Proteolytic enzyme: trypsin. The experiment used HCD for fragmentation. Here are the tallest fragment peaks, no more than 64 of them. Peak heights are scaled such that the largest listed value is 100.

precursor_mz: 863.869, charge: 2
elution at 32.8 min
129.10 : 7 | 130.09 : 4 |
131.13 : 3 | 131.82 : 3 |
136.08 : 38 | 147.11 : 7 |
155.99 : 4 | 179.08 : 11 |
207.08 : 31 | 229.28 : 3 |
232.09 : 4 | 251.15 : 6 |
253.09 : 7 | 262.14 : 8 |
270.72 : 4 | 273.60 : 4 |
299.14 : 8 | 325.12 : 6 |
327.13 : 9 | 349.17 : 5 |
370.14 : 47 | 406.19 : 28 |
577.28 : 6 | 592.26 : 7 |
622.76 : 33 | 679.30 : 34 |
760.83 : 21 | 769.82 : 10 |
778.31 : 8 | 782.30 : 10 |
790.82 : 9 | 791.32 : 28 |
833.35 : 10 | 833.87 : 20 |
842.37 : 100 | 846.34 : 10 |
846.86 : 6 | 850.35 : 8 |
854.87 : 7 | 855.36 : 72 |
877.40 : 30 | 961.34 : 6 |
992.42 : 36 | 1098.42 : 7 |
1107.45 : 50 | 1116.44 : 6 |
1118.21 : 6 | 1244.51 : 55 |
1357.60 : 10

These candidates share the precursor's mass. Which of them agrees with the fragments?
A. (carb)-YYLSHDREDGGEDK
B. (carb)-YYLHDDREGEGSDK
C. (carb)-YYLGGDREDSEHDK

B, i.e. (carb)-YYLHDDREGEGSDK.

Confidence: confident
Identified fragments:
129.10,y1-H2O
130.09,y1-NH3
136.08,immonium Y
147.11,y1
179.08,a1
207.08,b1
251.15,internal LH
253.09,internal HD
262.14,y2
349.17,y3
370.14,b2
406.19,y4
592.26,y6
622.76,y11^2+
679.30,y12^2+
760.83,y13^2+
782.30,b13-NH3^2+
790.82,b13^2+
850.35,b6
854.87,precursor-H2O^2+
855.36,precursor-NH3^2+
877.40,y8
992.42,y9
1107.45,y10
1244.51,y11
1357.60,y12